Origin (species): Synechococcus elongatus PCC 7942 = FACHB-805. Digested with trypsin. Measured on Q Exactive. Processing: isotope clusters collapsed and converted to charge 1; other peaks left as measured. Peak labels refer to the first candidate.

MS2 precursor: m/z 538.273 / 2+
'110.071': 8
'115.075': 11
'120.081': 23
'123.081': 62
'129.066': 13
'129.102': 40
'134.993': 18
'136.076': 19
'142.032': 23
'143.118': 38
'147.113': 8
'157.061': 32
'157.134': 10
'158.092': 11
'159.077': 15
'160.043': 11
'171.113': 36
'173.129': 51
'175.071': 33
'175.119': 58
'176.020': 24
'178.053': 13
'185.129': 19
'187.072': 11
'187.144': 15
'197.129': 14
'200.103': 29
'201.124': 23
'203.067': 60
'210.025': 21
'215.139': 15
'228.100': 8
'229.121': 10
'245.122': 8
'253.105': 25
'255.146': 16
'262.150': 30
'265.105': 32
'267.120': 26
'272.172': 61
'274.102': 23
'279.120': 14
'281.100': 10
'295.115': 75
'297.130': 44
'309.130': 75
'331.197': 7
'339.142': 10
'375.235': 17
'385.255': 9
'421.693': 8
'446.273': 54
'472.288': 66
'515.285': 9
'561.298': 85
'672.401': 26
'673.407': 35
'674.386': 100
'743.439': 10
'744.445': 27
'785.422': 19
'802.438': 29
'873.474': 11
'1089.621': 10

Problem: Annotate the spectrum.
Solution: 175.119 [y1 +R], 262.150 [y2 +S], 375.235 [y3 +L], 446.273 [y4 +A], 561.298 [y5 +D], 674.386 [y6 +L], 802.438 [y7 +Q], 873.474 [y8 +A], 203.067 [b2 +SD], 274.102 [b3 +A], 158.092 [y1-NH3], 245.122 [y2-NH3], 785.422 [y7-NH3], 175.071 [a2]

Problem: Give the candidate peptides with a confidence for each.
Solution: SDAQLDALSR
Probability correct: 0.99